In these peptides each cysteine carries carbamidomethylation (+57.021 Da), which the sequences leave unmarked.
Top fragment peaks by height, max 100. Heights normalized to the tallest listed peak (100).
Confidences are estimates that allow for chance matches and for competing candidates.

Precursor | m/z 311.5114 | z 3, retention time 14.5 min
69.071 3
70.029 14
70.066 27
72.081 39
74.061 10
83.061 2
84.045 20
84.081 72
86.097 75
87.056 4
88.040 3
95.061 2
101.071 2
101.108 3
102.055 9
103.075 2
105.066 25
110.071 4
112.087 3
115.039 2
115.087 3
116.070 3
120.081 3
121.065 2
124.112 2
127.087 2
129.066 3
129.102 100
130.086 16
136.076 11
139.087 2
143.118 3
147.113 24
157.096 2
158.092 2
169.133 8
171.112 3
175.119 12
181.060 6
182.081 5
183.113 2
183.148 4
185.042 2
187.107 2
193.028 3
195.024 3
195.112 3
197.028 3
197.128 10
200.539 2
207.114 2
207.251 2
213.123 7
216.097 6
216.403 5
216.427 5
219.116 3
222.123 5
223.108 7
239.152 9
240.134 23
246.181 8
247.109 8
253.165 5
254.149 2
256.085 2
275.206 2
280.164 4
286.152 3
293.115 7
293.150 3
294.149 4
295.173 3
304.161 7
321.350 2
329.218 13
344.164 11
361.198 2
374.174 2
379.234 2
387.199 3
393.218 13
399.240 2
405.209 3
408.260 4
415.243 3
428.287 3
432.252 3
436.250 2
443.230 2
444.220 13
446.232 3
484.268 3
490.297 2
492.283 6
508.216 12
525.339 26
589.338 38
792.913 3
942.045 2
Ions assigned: y1 +K at 147.113, y1++ at 74.061, y2 +V at 246.181, y3 +M(ox) at 393.218, y4 +V at 492.283, y5 +P at 589.338, y5++ at 295.173, b2 +SQ at 216.097, y1-H2O at 129.102, y1-NH3 at 130.086, y3-CH4SO at 329.218, y4-CH4SO at 428.287, y5-CH4SO at 525.339, int PVM(ox) at 344.164, int PVM(ox)V at 443.230, imm P at 70.066, imm V at 72.081, imm Q-NH3 at 84.045, imm K-NH3 at 84.081, imm Q at 101.071, imm K at 101.108
Proposed sequence: SQKPVM(ox)VK
Confidence: 0.99
Not ruled out: none in contention
Molecular formula: C40H73N11O12S | Share of listed intensity explained: 50% | Bond coverage: 6 of 7 | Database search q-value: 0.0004 | Source protein: Large ribosomal subunit protein eL28 (RPL28, P46779) | Species: Homo sapiens | Order not fixed by the main ion series: S1-Q2

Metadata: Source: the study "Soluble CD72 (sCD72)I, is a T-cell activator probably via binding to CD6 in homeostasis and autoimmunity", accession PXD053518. Material from Homo sapiens was analysed. Experimental condition: material: activated CD4+ T cells; clinical group: healthy; extract: anti-V5 immunoprecipitation, in-gel tryptic digest. Proteolytic enzyme: trypsin. The instrument in this experiment was Q Exactive HF; ions were fragmented by HCD.